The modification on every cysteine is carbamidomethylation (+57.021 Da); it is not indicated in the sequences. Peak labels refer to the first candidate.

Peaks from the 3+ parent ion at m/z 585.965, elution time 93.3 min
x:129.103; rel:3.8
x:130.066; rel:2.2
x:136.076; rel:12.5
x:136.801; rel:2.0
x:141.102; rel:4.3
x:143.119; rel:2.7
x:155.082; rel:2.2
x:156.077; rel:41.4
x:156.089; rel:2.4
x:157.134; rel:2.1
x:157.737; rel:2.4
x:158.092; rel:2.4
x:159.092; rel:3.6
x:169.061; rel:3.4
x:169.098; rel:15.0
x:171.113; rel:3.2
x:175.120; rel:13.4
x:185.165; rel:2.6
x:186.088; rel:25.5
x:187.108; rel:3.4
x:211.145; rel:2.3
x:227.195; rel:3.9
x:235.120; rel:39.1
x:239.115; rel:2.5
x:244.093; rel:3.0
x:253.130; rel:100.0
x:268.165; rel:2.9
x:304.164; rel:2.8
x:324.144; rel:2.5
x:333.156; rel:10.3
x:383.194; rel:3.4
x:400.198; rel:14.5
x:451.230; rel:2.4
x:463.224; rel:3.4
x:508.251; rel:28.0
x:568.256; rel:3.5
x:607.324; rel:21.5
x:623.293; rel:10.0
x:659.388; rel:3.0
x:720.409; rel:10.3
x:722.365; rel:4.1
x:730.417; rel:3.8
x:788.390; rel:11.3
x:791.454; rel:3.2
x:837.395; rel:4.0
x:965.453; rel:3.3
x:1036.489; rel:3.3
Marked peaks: y1 +R = 175.120; y2 +E = 304.164; y3 +F = 451.230; y4 +G = 508.251; y5 +V = 607.324; y6 +L = 720.409; y7 +A = 791.454; b2 +WH = 324.144; b5 +ADI = 623.293; b6 +V = 722.365; b7 +D = 837.395; b8 +Q = 965.453; b9 +A = 1036.489; y1-NH3 = 158.092; immonium W = 159.092
Proposed sequence: WHADIVDQALVGFER - 99%
Modifications: none | Chemical formula: C80H118N22O23 | Cleavages seen: 11 of 14 | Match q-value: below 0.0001 | Taxon: Paracoccus denitrificans | Observed mass: 1754.873 Da | Stretches of unproven order: W1-H2, A3-I5

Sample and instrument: In terms of species, the sample is from Paracoccus denitrificans PD1222. Experimental condition: strain: PD1222; material: cells; time: mid-exponential phase; extract: SDS lysate, tryptic peptides (SP3). Proteins were digested with trypsin. Mass spectrometer: Q Exactive.